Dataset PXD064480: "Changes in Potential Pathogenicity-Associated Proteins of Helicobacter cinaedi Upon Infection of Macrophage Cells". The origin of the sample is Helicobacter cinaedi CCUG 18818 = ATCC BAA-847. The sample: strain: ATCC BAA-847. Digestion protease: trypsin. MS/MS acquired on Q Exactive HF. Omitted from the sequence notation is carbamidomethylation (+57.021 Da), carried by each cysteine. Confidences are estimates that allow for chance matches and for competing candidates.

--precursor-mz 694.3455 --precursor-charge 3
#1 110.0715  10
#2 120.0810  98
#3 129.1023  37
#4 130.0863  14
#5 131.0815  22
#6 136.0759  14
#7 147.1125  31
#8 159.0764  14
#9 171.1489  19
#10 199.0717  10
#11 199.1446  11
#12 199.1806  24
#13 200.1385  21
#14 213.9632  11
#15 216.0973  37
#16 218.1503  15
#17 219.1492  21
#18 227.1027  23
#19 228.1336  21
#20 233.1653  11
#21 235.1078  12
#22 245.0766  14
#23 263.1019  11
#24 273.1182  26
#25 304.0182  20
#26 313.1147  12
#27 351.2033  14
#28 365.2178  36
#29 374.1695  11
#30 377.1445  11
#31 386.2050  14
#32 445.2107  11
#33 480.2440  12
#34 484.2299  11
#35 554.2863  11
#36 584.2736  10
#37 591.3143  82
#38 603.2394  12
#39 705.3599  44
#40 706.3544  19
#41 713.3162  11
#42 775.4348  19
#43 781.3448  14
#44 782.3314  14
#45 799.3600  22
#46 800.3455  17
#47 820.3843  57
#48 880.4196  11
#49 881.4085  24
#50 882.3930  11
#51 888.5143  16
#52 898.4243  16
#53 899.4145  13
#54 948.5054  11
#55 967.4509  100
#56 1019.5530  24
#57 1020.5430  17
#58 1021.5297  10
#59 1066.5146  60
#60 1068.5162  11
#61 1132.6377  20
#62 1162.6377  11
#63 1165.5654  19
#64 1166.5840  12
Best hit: SANLNTESVVVFDNPEFAK [high, 99%]
Mods: none; Share of listed intensity explained: 67%; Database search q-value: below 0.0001; Organism: Helicobacter cinaedi; Order taken from the database: S1-A2, N5-V10, P15-E16
Peak annotations:
imm. F: 120.0810
y1-H2O: 129.1023
y1-NH3: 130.0863
a2: 131.0815
y1: 147.1125
b2: 159.0764
internal-VV-CO: 171.1489
internal-VV: 199.1446
y2-H2O: 200.1385
internal-NT: 216.0973
y2: 218.1503
internal-PE: 227.1027
internal-NL: 228.1336
internal-FD-CO: 235.1078
internal-FD: 263.1019
b3: 273.1182
y3: 365.2178
internal-PEF: 374.1695
internal-FDN: 377.1445
b4: 386.2050
internal-PEFA: 445.2107
y8²⁺: 484.2299
b6-NH3: 584.2736
y5: 591.3143
y6: 705.3599
b7-NH3: 713.3162
b8-H2O: 799.3600
b8-NH3: 800.3455
y7: 820.3843
b9-H2O: 898.4243
b9-NH3: 899.4145
y8: 967.4509
y9: 1066.5146